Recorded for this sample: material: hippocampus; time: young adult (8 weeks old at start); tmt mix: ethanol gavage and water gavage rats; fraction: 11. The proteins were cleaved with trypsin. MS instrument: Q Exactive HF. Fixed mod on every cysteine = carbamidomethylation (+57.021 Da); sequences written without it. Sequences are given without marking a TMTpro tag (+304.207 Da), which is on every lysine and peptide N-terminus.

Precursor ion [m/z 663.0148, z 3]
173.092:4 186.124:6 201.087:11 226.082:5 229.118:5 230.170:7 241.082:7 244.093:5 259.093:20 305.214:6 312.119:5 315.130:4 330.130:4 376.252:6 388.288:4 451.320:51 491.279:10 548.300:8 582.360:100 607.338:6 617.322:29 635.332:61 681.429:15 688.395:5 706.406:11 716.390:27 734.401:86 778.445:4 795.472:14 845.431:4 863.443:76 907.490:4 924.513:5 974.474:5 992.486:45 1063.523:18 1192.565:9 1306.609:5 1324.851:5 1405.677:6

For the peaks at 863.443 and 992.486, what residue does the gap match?
The gap equals 129.043 and corresponds to glutamate (E), which has a residue mass of 129.043.

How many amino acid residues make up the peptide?
A total of 13 residues.

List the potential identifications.
ADGSVEEAENVMK
Confidence in the match: 0.99
Other contenders: none

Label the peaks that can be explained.
* 173.092 = EA-28 internal
* 201.087 = EA internal
* 226.082 = EN-18 internal
* 229.118 = VE internal
* 241.082 = EE-18 internal
* 244.093 = EN internal
* 259.093 = EE internal
* 305.214 = whole tag
* 312.119 = EEA-18 internal
* 315.130 = AEN internal
* 330.130 = EEA internal
* 376.252 = b1
* 451.320 = y1
* 491.279 = b2
* 548.300 = b3
* 582.360 = y2
* 607.338 = a4
* 617.322 = b4-18
* 635.332 = b4
* 681.429 = y3
* 706.406 = a5
* 716.390 = b5-18
* 734.401 = b5
* 778.445 = y4-17
* 795.472 = y4
* 845.431 = b6-18
* 863.443 = b6
* 907.490 = y5-17
* 924.513 = y5
* 974.474 = b7-18
* 992.486 = b7
* 1063.523 = b8
* 1192.565 = b9
* 1306.609 = b10
* 1405.677 = b11

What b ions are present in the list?
b1, b2, b3, b4, b5, b6, b7, b8, b9, b10 and b11.

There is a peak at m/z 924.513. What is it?
The ion observed at m/z 924.513 is y5. It represents the last 5 residues (ENVMK), charge 1+.